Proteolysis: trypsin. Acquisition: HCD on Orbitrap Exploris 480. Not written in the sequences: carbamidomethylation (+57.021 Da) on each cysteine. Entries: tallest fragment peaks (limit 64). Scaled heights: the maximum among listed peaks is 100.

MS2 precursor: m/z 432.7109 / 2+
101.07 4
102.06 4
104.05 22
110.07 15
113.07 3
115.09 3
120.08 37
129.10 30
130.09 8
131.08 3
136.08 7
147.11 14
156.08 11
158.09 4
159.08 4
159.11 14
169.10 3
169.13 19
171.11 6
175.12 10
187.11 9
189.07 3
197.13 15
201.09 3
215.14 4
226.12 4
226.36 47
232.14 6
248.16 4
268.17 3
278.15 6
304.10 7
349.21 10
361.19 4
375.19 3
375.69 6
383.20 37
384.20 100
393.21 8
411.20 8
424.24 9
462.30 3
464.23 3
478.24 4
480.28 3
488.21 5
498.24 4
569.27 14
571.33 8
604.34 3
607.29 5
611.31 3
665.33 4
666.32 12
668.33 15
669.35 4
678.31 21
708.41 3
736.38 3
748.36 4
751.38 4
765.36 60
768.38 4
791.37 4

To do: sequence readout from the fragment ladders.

The precursor at m/z 432.7109 with charge 2+ has a neutral mass of 863.407 Da.

y ladder, starting at 19.018 for water plus a proton, read from the C-terminus:
y1 147.11: +128.09 = K
y2 278.15: +131.04 = M
y4 478.24: +200.09 = a mass that would fit A + E
y5 607.29: +129.05 = E
y6 678.31: +71.02 = A
y7 765.36: +87.05 = S
Last y ion to MH+: 99.05 = V

What the steps support is VSAE[200.09]MK; they leave the rest open.

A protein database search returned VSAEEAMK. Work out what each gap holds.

- EA: calculated 200.080, observed 200.09
Total: 863.406 Da calculated, 863.407 Da from the precursor.

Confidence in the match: 99%
Assigned peaks:
imm E 102.06
imm M 104.05
y1-H2O 129.10
y1-NH3 130.09
y1 147.11
a2 159.11
b2-H2O 169.10
b2 187.11
y2 278.15
y4 478.24
b6-H2O 569.27
y5 607.29
y6 678.31
y7 765.36